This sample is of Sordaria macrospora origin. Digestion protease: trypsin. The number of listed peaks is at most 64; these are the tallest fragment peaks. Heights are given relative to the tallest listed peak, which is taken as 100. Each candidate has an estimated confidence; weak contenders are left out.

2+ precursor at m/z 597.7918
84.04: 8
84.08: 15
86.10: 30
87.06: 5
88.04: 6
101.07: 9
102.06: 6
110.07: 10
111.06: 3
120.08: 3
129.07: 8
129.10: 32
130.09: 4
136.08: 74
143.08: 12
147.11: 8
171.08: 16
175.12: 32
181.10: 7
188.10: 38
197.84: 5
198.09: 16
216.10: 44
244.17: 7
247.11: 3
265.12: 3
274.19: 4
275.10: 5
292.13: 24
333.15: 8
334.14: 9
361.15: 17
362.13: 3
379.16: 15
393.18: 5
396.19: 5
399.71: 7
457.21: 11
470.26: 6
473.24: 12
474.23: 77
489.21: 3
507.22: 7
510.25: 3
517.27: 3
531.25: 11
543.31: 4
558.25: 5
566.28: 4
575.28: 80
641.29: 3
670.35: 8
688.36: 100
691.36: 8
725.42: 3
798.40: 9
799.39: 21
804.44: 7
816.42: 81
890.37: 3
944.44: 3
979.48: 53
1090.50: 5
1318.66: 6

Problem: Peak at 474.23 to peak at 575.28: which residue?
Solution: The gap equals 101.05 and corresponds to threonine (T), which has a residue mass of 101.05.

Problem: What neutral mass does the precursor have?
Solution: 1193.569 Da, calculated as (m/z − 1.00728) × 2.

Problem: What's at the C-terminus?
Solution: Arginine (R).

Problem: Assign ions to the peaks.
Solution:
imm(Q-NH3): 84.04
imm(L/I): 86.10
a1: 87.06
imm(D): 88.04
imm(Q): 101.07
imm(Y): 136.08
y1: 175.12
a2: 188.10
b2-H2O: 198.09
b2: 216.10
TY-H2O internal: 247.11
TY internal: 265.12
YQ internal: 292.13
b3-H2O: 361.15
b3-NH3: 362.13
b3: 379.16
TYQ internal: 393.18
y7-H2O++: 399.71
y4-NH3: 457.21
y4: 474.23
b4-H2O: 489.21
b4: 507.22
y5-NH3: 558.25
y5: 575.28
y6-H2O: 670.35
y6: 688.36
y7-NH3: 799.39
y7: 816.42
y8: 979.48

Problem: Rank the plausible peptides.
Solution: NTYQLTPSDR
ID confidence: 0.99

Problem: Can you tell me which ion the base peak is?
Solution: Ion y6 is the peak at m/z 688.36: the last 6 residues (LTPSDR), charge 1+.